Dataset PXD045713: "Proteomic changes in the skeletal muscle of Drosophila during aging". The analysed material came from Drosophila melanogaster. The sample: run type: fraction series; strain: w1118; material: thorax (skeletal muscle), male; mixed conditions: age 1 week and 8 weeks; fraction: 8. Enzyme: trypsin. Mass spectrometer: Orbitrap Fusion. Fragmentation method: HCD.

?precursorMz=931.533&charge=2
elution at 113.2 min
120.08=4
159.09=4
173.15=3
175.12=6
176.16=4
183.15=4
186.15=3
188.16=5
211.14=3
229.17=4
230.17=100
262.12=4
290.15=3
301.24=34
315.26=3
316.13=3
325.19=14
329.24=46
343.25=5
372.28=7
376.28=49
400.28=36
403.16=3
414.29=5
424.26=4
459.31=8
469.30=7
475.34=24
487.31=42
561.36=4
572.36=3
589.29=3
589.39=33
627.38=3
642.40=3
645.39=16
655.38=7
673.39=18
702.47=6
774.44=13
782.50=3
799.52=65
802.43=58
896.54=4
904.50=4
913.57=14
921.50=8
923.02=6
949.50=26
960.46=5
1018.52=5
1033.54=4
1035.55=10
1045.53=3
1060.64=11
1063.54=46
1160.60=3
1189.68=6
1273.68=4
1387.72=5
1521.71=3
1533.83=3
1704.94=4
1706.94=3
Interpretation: [TMT6plex]-VASWEFNPLNVK[TMT6plex]
Estimated confidence: 99%
Other contenders: -
Modified residues: a TMT 6/10/11-plex tag on the N-terminus and a TMT 6/10/11-plex tag on K12
Molecular formula: C82[13C]8H138N18[15N]2O22
Explained intensity: 90%
Protein match: V-type proton ATPase catalytic subunit A isoform 2 (Vha68-2, Q27331)
Protein positions: 128-139
Species: Drosophila melanogaster
Observed mass: 1861.051 Da
Identified fragments:
* 120.08 = imm. F
* 159.09 = imm. W
* 183.15 = int. PL-CO
* 211.14 = int. PL
* 230.17 = tag ion
* 262.12 = int. FN
* 301.24 = a1
* 316.13 = int. WE
* 325.19 = int. NPL
* 329.24 = b1
* 372.28 = a2
* 376.28 = y1
* 400.28 = b2
* 403.16 = int. SWE
* 424.26 = int. PLNV
* 459.31 = a3
* 469.30 = b3-H2O
* 475.34 = y2
* 487.31 = b3
* 572.36 = y3-NH3
* 589.39 = y3
* 645.39 = a4
* 655.38 = b4-H2O
* 673.39 = b4
* 702.47 = y4
* 774.44 = a5
* 782.50 = y5-NH3
* 799.52 = y5
* 802.43 = b5
* 896.54 = y6-NH3
* 913.57 = y6
* 921.50 = a6
* 923.02 = p-NH3²⁺
* 949.50 = b6
* 1035.55 = a7
* 1045.53 = b7-H2O
* 1060.64 = y7
* 1063.54 = b7
* 1160.60 = b8
* 1189.68 = y8
* 1273.68 = b9
* 1387.72 = b10
* 1533.83 = y11
Probable second peptide in the scan: [TMT6plex]-LAFVEDELEVAEDR, charge 2, m/z 932.48; its peaks: y1 175.12, y2 290.15, b2 414.29, b3 561.36, y5 589.29, b6 904.50, y8 960.46, b7 1033.54, y13 1521.71